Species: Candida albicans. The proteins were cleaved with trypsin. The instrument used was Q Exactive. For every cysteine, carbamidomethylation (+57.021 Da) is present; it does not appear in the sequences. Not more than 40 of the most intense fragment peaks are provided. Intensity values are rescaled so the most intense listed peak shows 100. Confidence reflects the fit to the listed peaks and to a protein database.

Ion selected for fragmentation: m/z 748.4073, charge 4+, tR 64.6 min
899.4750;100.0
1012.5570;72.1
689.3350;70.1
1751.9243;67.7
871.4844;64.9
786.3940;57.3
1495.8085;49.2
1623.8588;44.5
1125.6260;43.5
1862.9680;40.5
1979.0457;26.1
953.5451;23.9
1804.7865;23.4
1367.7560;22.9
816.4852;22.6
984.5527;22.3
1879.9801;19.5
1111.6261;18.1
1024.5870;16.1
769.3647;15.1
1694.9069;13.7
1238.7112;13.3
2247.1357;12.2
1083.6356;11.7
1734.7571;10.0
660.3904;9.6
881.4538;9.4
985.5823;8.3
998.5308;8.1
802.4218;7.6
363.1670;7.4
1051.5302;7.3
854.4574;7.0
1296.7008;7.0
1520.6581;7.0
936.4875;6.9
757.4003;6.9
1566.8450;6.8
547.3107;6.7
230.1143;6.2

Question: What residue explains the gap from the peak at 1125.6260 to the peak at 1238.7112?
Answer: A residue mass of 113.0841, that of leucine or isoleucine (L/I), matches the observed gap of 113.0852.

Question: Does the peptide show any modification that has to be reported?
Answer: No, there is none to report.

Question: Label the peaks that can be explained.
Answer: 547.31: y5, 660.39: y6 +L, 816.49: y8 +GV, 953.55: y9 +H, 1024.59: y10 +A, 1125.63: y11 +T, 1238.71: y12 +I, 1566.85: y16, 1694.91: y18 +AG, 1751.92: y19 +G, 1879.98: y20 +Q, 1979.05: y21 +V, 689.34: b6, 786.39: b7 +P, 899.48: b8 +L, 1012.56: b9 +I, 1111.63: b10 +V, 1296.70: b12 +QG, 1367.76: b13 +A, 1495.81: b15 +GA, 1623.86: b17 +GA, 1862.97: y20-NH3, 769.36: b7-NH3, 881.45: b8-H2O, 871.48: a8, 1083.64: a10

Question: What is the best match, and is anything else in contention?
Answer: TGRYPNPLIVQGAGAGAEITAHGVLADTIK
Est. probability: 0.99
Lower-ranked matches: n/a

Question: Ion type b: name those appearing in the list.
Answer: b6, b7, b8, b9, b10, b12, b13, b15 and b17.